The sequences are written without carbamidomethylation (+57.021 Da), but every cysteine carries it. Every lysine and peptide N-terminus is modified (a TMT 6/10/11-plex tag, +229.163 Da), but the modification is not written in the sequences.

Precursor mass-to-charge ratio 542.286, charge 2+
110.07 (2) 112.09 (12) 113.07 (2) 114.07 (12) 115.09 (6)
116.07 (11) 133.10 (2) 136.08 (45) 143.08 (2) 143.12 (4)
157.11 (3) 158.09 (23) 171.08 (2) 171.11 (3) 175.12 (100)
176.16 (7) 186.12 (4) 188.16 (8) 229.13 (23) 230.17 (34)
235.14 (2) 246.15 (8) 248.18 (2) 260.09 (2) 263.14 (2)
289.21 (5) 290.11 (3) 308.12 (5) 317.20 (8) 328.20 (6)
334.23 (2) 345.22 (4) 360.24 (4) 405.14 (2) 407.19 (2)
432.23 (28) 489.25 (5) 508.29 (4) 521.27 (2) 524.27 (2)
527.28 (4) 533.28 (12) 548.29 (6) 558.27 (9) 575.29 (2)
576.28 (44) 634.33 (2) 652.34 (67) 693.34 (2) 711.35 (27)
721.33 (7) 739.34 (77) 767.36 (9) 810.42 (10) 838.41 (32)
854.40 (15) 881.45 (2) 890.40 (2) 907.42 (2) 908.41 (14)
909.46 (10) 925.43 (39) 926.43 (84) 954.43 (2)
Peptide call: SDGSYVAR - 99%
Theoretical neutral mass: 1082.5559 Da | Explained intensity: 73% | Bonds covered: 7 of 7 | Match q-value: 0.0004 | Protein: Calponin-homology (CH) domain-containing protein (NEMVEDRAFT_v1g240553, A7RTE6) | Taxon: Nematostella vectensis | Order taken from the database: none
Peak identities:
112.09 immonium R-NH3
136.08 immonium Y
143.12 internal-VA-CO
157.11 y1-H2O
158.09 y1-NH3
171.11 internal-VA
175.12 y1
229.13 y2-NH3
230.17 cleaved tag
235.14 internal-YV-CO
246.15 y2
260.09 internal-DGS
263.14 internal-YV
289.21 a1
290.11 internal-GSY-H2O
308.12 internal-GSY
317.20 b1
328.20 y3-NH3
345.22 y3
407.19 internal-GSYV
432.23 b2
489.25 b3
508.29 y4
533.28 prec-H2O(2+)
548.29 a4
558.27 b4-H2O
576.28 b4
634.33 y6-H2O
652.34 y6
711.35 a5
721.33 b5-H2O
739.34 b5
767.36 y7
810.42 a6
838.41 b6
881.45 a7
909.46 b7

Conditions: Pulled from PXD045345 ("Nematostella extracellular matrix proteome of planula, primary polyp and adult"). The biological material was derived from Nematostella vectensis. Experimental condition: material: decellularized mesoglea (extracellular matrix). Digestion: trypsin. Instrument for these spectra: Q Exactive.